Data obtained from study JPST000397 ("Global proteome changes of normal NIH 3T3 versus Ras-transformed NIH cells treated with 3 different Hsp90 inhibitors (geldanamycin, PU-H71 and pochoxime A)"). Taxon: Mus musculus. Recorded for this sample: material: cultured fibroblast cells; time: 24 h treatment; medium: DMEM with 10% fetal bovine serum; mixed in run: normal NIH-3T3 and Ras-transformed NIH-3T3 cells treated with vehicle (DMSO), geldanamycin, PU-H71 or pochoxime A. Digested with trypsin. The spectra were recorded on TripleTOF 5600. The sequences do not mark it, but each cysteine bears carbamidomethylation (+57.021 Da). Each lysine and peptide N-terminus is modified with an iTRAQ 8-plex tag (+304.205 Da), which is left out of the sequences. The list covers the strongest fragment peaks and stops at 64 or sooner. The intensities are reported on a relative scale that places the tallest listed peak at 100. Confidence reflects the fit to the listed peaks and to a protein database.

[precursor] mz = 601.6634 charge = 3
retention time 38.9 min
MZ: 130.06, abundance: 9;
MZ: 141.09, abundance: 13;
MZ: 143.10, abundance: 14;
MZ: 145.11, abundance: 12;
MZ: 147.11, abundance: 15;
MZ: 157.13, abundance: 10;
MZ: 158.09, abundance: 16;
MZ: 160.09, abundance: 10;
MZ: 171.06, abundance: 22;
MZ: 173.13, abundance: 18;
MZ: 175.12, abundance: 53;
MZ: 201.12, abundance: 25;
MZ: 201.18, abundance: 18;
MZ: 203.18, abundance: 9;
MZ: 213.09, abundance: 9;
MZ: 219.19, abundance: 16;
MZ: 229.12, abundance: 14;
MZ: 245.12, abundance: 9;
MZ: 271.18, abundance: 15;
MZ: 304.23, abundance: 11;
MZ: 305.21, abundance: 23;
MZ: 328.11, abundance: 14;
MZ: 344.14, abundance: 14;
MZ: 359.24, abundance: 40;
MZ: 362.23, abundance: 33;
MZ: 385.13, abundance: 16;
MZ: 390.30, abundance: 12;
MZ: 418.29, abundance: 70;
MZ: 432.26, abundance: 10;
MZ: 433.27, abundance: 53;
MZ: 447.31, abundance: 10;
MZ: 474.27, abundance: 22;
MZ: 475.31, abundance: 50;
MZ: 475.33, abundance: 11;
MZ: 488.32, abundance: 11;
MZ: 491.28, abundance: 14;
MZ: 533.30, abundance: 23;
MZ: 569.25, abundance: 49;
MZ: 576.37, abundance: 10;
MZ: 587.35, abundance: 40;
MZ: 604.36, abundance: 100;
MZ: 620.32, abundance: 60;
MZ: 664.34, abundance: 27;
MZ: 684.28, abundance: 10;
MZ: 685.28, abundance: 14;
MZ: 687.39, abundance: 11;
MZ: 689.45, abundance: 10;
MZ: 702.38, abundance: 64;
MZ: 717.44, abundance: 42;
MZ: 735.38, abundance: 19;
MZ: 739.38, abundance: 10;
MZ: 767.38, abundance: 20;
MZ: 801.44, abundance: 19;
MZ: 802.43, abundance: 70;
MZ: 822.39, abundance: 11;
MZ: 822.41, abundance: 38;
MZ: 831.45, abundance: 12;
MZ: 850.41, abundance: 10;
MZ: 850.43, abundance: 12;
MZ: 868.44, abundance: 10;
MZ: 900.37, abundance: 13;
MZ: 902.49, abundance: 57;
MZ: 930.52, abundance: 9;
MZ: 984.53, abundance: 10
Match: LGPDDVTVDIDAIR
Confidence in the match: confident
Chemical formula: C71[13C]7H131N20[15N]O27
Theoretical neutral mass: 1801.9728 Da
Precursor mass error: -2.5 ppm
Neutral mass: 1801.968 Da
Ions assigned: y1 at 175.12, y3 at 359.24, y4 at 474.27, y5 at 587.35, y6 at 702.38, y7 at 801.44, y8 at 902.49, b1 at 418.29, b2 at 475.31, b4 at 687.39, b5 at 802.43, y1-NH3 at 158.09, y2-NH3 at 271.18, y4-NH3^2 at 229.12, b7-H2O at 984.53, a1 at 390.30, int. PDD at 328.11, int. DID at 344.14, int. GPDD at 385.13, whole tag at 305.21